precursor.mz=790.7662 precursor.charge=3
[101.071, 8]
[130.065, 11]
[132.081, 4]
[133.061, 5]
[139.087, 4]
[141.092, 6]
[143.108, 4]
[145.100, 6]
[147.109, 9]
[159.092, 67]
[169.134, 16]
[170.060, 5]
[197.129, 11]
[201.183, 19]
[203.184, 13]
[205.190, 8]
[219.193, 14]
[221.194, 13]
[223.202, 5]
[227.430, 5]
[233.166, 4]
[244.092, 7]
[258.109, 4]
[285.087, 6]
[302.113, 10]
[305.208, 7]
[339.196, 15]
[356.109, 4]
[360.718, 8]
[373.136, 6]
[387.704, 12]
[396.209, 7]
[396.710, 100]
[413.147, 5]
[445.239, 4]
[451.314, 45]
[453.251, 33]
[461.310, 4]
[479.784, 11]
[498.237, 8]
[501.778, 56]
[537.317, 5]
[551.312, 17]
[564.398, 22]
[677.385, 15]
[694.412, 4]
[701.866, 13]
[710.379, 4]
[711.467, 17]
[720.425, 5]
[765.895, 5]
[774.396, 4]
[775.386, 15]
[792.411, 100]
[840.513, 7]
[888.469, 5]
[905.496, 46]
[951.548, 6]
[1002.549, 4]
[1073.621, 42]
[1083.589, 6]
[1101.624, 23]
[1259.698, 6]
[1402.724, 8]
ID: (itraq8)-RTDDIPVWDQEFLK(itraq8), high, 99%
Modifications: an iTRAQ 8-plex tag on the N-terminus and an iTRAQ 8-plex tag on K14; Elemental formula: C94[13C]14H168N26[15N]2O31; Calculated mass: 2369.2841 Da; Backbone bonds with an ion: 12 of 13; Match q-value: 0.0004; Order taken from the database: T2-D3
Fragment matches:
[101.071, 8] "imm Q"
[130.065, 11] "?"
[132.081, 4] "?"
[133.061, 5] "?"
[139.087, 4] "?"
[141.092, 6] "?"
[143.108, 4] "?"
[145.100, 6] "?"
[147.109, 9] "?"
[159.092, 67] "imm W"
[169.134, 16] "internal-PV-CO"
[170.060, 5] "?"
[197.129, 11] "internal-PV"
[201.183, 19] "?"
[203.184, 13] "?"
[205.190, 8] "?"
[219.193, 14] "?"
[221.194, 13] "?"
[223.202, 5] "?"
[227.430, 5] "?"
[233.166, 4] "?"
[244.092, 7] "internal-DQ"
[258.109, 4] "internal-QE"
[285.087, 6] "?"
[302.113, 10] "internal-WD"
[305.208, 7] "?"
[339.196, 15] "b3^2"
[356.109, 4] "?"
[360.718, 8] "?"
[373.136, 6] "internal-DQE"
[387.704, 12] "b4-H2O^2"
[396.209, 7] "?"
[396.710, 100] "b4^2"
[413.147, 5] "?"
[445.239, 4] "?"
[451.314, 45] "y1"
[453.251, 33] "b5^2"
[461.310, 4] "b1"
[479.784, 11] "?"
[498.237, 8] "internal-PVWD"
[501.778, 56] "b6^2"
[537.317, 5] "?"
[551.312, 17] "b7^2"
[564.398, 22] "y2"
[677.385, 15] "b3"
[694.412, 4] "?"
[701.866, 13] "b9^2"
[710.379, 4] "?"
[711.467, 17] "y3"
[720.425, 5] "?"
[765.895, 5] "b10^2"
[774.396, 4] "b4-H2O"
[775.386, 15] "b4-NH3"
[792.411, 100] "b4"
[840.513, 7] "y4"
[888.469, 5] "b5-NH3"
[905.496, 46] "b5"
[951.548, 6] "y5-NH3"
[1002.549, 4] "b6"
[1073.621, 42] "a7"
[1083.589, 6] "y6"
[1101.624, 23] "b7"
[1259.698, 6] "?"
[1402.724, 8] "b9"

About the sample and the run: Biological source: Capra hircus. Sample conditions: strain: Anhui white goat; material: ovary; itraq mix: prepubertal and pubertal ovaries. Proteolysis was carried out with trypsin. Recorded on Q Exactive HF.